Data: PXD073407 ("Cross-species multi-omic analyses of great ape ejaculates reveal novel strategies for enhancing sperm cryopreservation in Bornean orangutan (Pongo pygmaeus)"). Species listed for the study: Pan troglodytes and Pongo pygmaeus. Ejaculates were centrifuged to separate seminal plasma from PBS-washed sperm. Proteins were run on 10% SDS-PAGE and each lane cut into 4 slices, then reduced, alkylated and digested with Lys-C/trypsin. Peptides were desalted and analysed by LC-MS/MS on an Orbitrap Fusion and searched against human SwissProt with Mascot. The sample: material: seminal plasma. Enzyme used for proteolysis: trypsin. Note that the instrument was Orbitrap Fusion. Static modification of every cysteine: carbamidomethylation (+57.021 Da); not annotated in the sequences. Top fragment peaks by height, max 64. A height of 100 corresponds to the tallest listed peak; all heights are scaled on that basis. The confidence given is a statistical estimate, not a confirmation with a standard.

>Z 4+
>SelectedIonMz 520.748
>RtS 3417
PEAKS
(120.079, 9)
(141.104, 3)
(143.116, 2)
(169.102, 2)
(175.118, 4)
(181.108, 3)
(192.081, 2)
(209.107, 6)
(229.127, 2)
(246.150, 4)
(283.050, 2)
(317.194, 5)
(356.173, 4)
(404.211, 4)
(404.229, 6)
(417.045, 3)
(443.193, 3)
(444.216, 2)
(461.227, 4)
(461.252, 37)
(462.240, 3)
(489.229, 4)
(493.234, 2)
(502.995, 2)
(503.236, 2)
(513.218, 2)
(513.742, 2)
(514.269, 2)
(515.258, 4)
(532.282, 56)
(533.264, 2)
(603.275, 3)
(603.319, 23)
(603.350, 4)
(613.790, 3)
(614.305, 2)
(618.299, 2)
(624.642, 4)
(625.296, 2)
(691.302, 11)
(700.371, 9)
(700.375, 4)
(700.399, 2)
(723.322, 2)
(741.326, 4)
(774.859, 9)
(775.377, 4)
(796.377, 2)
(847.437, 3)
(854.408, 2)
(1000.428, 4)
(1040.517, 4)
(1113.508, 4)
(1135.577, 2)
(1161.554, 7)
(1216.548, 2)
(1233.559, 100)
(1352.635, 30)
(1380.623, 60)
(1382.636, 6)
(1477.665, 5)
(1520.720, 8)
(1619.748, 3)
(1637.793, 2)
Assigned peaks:
m/z 175.12: y1
m/z 317.19: y3
m/z 404.23: y4
m/z 461.25: y5
m/z 532.28: y6
m/z 603.32: y7
m/z 700.38: y8
m/z 847.44: y9
m/z 1000.43: y10
m/z 1113.51: y11
m/z 613.79: y12++
m/z 1637.79: y16
m/z 503.00: y19++++
m/z 209.11: b2
m/z 356.17: b3
m/z 741.33: b7
m/z 854.41: b8
m/z 1233.56: b11
m/z 1380.62: b12
m/z 1477.67: b13
m/z 774.86: b14++
m/z 1619.75: b15
m/z 229.13: y2-NH3
m/z 444.22: y5-NH3
m/z 514.27: y6-H2O
m/z 515.26: y6-NH3
m/z 723.32: b7-H2O
m/z 1216.55: b11-NH3
m/z 181.11: a2
m/z 1352.64: a12
m/z 493.23: internal-IILD[Cation:Ca]
m/z 120.08: imm(F)
Ranking:
* AHFSPSNIILDFPAAGSAAR plus a calcium ion in place of two protons (+37.947 Da), site not determined | very likely
Protein's organism: Pan troglodytes